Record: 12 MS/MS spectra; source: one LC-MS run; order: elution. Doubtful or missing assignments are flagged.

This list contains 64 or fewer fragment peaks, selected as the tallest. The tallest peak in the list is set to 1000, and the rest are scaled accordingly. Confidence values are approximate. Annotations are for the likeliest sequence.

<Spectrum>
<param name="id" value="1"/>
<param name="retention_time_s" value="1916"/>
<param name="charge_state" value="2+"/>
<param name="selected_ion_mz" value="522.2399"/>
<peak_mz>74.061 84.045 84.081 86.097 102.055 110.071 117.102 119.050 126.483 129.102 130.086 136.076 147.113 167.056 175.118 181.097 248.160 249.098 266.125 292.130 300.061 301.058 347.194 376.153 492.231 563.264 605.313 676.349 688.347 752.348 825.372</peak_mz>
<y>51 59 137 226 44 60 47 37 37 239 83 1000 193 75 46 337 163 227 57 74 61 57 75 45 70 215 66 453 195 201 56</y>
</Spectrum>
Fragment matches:
y(1): 147.113
y(2): 248.160
y(4): 492.231
y(5): 605.313
y(6): 752.348
b(2): 292.130
y(1)-H2O: 129.102
y(1)-NH3: 130.086
y(6)-CH4SO: 688.347
internal-M[Oxidation]ID: 376.153
imm T: 74.061
imm E-H2O: 84.045
imm K-NH3: 84.081
imm L/I: 86.097
imm E: 102.055
imm Y: 136.076
Possible sequences:
1. YQM[Oxidation]IDETK	99%

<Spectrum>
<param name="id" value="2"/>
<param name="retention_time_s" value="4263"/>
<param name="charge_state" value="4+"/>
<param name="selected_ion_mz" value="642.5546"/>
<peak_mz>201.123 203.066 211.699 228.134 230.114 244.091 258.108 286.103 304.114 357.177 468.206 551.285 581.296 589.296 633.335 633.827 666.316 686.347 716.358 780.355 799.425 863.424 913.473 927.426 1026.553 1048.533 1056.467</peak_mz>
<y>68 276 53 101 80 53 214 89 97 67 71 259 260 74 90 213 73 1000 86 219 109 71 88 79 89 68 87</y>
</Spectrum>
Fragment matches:
y(5): 551.285
y(6): 666.316
y(7): 780.355
y(8): 927.426
y(9): 1056.467
b(2): 203.066
b(3): 304.114
y(7)-CH4SO: 716.358
y(8)-CH4SO: 863.424
b(3)-H2O: 286.103
Possible sequences:
1. SDTVASLHTEKNEVEFNN[Deamidated]GM[Oxidation]TVK	90%

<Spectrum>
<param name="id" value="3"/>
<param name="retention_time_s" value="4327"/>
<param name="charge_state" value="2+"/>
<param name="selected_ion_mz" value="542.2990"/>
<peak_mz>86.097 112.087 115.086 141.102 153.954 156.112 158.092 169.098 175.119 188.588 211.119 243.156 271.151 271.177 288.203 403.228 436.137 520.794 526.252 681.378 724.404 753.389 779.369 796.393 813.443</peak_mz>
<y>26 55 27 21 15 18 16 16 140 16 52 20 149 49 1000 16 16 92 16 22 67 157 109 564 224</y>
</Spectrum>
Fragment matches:
y(1): 175.119
y(2): 288.203
y(3): 403.228
y(7): 813.443
b(2): 271.151
b(7): 796.393
y(1)-NH3: 158.092
y(2)-NH3: 271.177
b(4)-H2O^2+: 211.119
b(7)-NH3: 779.369
a(2): 243.156
internal-PA-CO: 141.102
internal-PA: 169.098
internal-PALED: 526.252
imm L/I: 86.097
imm R-NH3: 112.087
Possible sequences:
1. [Carbamyl]-ARPALEDLR	80%

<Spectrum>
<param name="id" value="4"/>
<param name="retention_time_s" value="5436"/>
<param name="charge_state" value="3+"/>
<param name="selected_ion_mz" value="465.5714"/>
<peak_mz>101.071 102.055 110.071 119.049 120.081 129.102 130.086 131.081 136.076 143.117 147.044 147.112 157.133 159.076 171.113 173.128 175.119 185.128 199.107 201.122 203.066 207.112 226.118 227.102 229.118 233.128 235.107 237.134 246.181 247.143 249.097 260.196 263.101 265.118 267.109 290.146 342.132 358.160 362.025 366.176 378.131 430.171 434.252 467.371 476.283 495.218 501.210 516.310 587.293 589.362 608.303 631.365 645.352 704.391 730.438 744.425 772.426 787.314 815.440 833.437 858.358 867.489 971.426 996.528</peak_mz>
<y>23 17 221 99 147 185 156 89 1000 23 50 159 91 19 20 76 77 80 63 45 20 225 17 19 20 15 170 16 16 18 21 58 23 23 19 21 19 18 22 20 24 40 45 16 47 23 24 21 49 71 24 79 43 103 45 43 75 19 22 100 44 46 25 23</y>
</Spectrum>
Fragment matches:
y(1): 147.112
y(2): 260.196
y(5): 631.365
y(6): 730.438
y(7): 867.489
y(7)^2+: 434.252
y(8): 996.528
b(2): 235.107
y(1)-H2O: 129.102
y(1)-NH3: 130.086
a(2): 207.112
internal-VE-CO: 201.122
internal-VE: 229.118
internal-HV: 237.134
internal-EH-H2O: 249.097
internal-EH: 267.109
internal-VEE: 358.160
internal-EHV: 366.176
internal-YEH: 430.171
internal-EHVE: 495.218
internal-AYEH: 501.210
imm E: 102.055
imm H: 110.071
imm Y: 136.076
Possible sequences:
1. YAYEHVEEILK picked at isotope +1	99%

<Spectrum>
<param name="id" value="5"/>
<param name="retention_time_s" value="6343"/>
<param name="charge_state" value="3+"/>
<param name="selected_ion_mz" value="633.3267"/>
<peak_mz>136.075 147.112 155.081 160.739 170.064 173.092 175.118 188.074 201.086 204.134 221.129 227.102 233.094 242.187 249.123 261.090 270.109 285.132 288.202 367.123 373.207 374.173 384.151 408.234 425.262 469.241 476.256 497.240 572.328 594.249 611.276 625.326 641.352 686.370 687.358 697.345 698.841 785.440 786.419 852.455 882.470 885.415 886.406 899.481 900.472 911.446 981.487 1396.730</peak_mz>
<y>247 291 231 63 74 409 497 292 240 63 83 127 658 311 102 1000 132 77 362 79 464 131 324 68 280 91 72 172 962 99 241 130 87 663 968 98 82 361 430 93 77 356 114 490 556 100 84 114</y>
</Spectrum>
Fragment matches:
y(1): 175.118
y(2): 288.202
y(3): 425.262
y(4): 572.328
y(5): 686.370
y(6): 785.440
y(7): 900.472
y(12)^2+: 698.841
b(2): 261.090
b(3): 374.173
b(8): 885.415
y(3)-NH3: 408.234
a(2): 233.094
internal-PG: 155.081
internal-LK: 242.187
internal-PGD: 270.109
internal-FH: 285.132
internal-PGDN: 384.151
Possible sequences:
1. MELKPGDNLN[Deamidated]VNFHLR	40%
2. MELKPGDNLNVN[Deamidated]FHLR	25%
3. MELKPGDNLNVNFHLR picked at isotope +1	15%
4. MELKPGDN[Deamidated]LNVNFHLR	10%

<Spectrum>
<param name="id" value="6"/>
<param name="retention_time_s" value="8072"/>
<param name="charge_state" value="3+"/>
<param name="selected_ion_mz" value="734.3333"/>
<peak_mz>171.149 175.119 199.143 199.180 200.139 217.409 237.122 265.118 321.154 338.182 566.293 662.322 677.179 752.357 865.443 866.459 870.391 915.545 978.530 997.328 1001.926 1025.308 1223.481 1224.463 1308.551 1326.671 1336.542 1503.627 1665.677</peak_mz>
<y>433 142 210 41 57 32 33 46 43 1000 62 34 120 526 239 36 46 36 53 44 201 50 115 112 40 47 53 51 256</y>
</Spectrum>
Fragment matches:
y(1): 175.119
y(2): 338.182
y(4): 566.293
y(6): 752.357
y(7): 865.443
y(8): 978.530
y(11): 1326.671
y(16)^2+: 1001.926
b(2): 199.143
b(11): 1336.542
y(2)-NH3: 321.154
a(2): 171.149
a(11): 1308.551
internal-YT-CO: 237.122
internal-YT: 265.118
Possible sequences:
1. VVYTC[Carbamidomethyl]DDGYQLLGEIDYR with a sodium ion in place of a proton (+21.982 Da) (unlocalised)	40%

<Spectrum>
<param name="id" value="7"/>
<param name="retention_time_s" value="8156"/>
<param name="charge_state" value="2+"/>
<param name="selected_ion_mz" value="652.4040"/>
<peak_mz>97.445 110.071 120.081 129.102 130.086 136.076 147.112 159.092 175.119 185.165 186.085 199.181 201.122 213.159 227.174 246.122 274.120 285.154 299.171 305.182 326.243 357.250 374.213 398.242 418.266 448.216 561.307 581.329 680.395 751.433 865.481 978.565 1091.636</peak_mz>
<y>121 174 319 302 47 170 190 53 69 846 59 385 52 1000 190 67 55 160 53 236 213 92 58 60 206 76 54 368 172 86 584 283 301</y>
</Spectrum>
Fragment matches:
y(1): 147.112
y(3): 305.182
y(4): 418.266
y(5): 581.329
y(6): 680.395
y(7): 751.433
y(8): 865.481
y(9): 978.565
y(10): 1091.636
b(2): 213.159
b(3): 326.243
y(1)-H2O: 129.102
y(1)-NH3: 130.086
y(2)-NH3: 201.122
a(2): 185.165
internal-NA: 186.085
internal-LL-CO: 199.181
internal-LL: 227.174
internal-NAV: 285.154
internal-LNA: 299.171
internal-LNAV: 398.242
internal-NAVY: 448.216
imm Y: 136.076
Possible sequences:
1. LVLLNAVYLSAK	99%

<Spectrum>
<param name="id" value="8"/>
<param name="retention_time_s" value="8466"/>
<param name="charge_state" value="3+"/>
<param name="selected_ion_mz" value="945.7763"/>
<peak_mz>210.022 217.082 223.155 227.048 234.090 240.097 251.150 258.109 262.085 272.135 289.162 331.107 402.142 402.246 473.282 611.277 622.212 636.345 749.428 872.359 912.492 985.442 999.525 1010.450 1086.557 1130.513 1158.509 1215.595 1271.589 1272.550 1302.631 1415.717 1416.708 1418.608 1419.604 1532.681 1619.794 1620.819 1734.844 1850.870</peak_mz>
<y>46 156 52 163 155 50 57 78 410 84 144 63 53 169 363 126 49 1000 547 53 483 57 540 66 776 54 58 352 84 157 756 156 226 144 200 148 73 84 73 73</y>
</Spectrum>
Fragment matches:
y(2): 289.162
y(3): 402.246
y(4): 473.282
y(5): 636.345
y(6): 749.428
y(7): 912.492
y(8): 999.525
y(9): 1086.557
y(10): 1215.595
y(11): 1302.631
y(12): 1415.717
y(14): 1619.794
b(2): 262.085
b(6): 622.212
b(8): 872.359
b(9): 985.442
b(13): 1418.608
y(2)-NH3: 272.135
b(3)-H2O: 331.107
b(4)-H2O: 402.142
a(2): 234.090
internal-SE: 217.082
internal-IH-CO: 223.155
internal-IH: 251.150
y(12) isotope: 1416.708
b(13) isotope: 1419.604
Possible sequences:
1. TC[Carbamidomethyl]SASDIHIDNGFLSESSYIYALNR picked at isotope +2	85%
2. TC[Carbamidomethyl]SASDIHIDN[Deamidated]GFLSESSYIYALNR picked at isotope +1	10%
Either deamidation, or the instrument picked a heavier isotope.

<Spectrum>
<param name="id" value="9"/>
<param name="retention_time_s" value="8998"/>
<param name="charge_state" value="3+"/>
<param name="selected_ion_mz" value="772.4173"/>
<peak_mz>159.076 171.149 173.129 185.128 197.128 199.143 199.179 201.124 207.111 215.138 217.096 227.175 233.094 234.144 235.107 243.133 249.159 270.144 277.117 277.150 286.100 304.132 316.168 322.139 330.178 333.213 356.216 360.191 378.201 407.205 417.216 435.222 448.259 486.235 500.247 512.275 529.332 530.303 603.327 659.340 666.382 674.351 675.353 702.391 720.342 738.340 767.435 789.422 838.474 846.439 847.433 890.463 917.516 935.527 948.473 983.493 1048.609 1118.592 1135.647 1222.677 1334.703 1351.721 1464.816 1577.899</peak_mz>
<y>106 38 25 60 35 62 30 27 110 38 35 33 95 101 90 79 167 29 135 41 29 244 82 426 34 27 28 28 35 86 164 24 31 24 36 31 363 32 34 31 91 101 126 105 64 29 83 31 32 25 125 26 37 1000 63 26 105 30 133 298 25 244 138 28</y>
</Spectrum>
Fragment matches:
y(2): 234.144
y(3): 333.213
y(5): 529.332
y(6): 666.382
y(7): 767.435
y(8): 838.474
y(9): 935.527
y(10): 1048.609
y(11): 1135.647
y(12): 1222.677
y(13): 1351.721
y(14): 1464.816
y(15): 1577.899
b(2): 159.076
b(3): 322.139
b(4): 435.222
b(7): 738.340
y(9)-H2O: 917.516
y(12)-NH3^2+: 603.327
y(13)-NH3: 1334.703
b(3)-H2O: 304.132
b(4)-H2O: 417.216
b(7)-H2O: 720.342
internal-VV-CO: 171.149
internal-SL-CO: 173.129
internal-AL: 185.128
internal-PV: 197.128
internal-VV: 199.143
internal-LL-CO: 199.179
internal-SL: 201.124
internal-AY-CO: 207.111
internal-IT: 215.138
internal-LL: 227.175
internal-TM: 233.094
internal-AY: 235.107
internal-LE: 243.133
internal-PAT: 270.144
internal-MAL: 316.168
internal-LLE: 356.216
internal-YIT-H2O: 360.191
internal-YIT: 378.201
internal-PATH: 407.205
Possible sequences:
1. SAYITMALLESSLPATHPVVSK	99%

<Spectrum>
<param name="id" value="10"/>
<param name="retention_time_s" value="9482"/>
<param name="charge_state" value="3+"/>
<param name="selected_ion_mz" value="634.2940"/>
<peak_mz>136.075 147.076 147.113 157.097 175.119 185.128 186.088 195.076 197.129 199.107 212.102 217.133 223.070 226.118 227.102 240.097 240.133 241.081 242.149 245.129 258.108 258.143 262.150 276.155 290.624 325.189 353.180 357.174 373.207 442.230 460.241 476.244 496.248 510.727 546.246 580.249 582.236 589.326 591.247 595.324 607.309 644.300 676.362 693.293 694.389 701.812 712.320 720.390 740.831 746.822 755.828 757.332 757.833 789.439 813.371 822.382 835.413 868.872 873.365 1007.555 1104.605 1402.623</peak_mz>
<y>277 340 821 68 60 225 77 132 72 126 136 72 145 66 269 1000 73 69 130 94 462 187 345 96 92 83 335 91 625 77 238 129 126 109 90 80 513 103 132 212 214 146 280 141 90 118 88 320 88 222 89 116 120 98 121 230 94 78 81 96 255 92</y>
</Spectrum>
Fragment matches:
y(1): 147.113
y(2): 276.155
y(3): 373.207
y(4): 460.241
y(5): 607.309
y(6): 720.390
y(7): 873.365
y(11)^2+: 644.300
y(12): 1402.623
y(12)^2+: 701.812
y(14)^2+: 822.382
b(2): 258.108
y(2)-H2O: 258.143
y(4)-H2O: 442.230
y(13)-NH3^2+: 757.332
b(2)-H2O: 240.097
b(2)-NH3: 241.081
b(3)-H2O: 353.180
internal-PE-CO: 199.107
internal-PE: 227.102
internal-QL: 242.149
internal-LQD: 357.174
y(13)-NH3^2+ isotope: 757.833
Possible sequences:
1. EQLQDMGLIDLFSPEK with a calcium ion in place of two protons (+37.947 Da) (unlocalised)	90%

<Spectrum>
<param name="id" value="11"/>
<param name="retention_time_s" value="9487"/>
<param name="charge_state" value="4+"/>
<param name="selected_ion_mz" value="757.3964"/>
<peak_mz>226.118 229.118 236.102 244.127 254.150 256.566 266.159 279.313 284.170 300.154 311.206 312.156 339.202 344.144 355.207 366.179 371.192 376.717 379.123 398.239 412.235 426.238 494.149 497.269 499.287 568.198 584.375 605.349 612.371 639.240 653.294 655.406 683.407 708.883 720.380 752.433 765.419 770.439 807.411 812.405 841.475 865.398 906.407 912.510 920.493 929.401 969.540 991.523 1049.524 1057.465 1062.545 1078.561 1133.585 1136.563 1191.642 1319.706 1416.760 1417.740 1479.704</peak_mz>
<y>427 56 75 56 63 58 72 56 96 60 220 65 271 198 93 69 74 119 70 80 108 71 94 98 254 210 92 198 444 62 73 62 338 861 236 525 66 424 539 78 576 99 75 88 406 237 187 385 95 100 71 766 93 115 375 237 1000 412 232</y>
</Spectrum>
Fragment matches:
y(2): 284.170
y(3): 355.207
y(5): 605.349
y(6): 720.380
y(7): 807.411
y(8): 920.493
y(9): 991.523
y(10): 1078.561
y(11): 1191.642
y(2)-H2O: 266.159
internal-DAL: 300.154
internal-LDD: 344.144
internal-ADAL: 371.192
Possible sequences:
1. VADALTLATQ[Deamidated]HLDDLPASLSALSDLHAHK picked at isotope +2	75%
2. VADALTLATQHLDDLPASLSALSDLHAHK picked at isotope +3	15%
Either deamidation, or the instrument picked a heavier isotope.

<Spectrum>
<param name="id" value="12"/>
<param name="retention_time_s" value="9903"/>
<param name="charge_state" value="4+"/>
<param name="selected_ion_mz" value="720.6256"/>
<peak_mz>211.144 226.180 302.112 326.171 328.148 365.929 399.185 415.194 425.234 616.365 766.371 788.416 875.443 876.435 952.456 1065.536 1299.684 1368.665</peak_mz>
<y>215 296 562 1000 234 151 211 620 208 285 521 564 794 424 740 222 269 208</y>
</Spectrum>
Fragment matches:
y(6): 616.365
y(8): 788.416
y(9): 875.443
y(13): 1299.684
b(6): 766.371
b(7): 952.456
b(8): 1065.536
internal-PL: 211.144
internal-WD: 302.112
internal-PLD: 326.171
internal-PET: 328.148
internal-IWD: 415.194
Possible sequences:
1. KYFPETWIWDLVPLDVSGDGELAVK picked at isotope +2	90%

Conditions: Proteolysis was carried out with trypsin. Measured on Q Exactive Plus.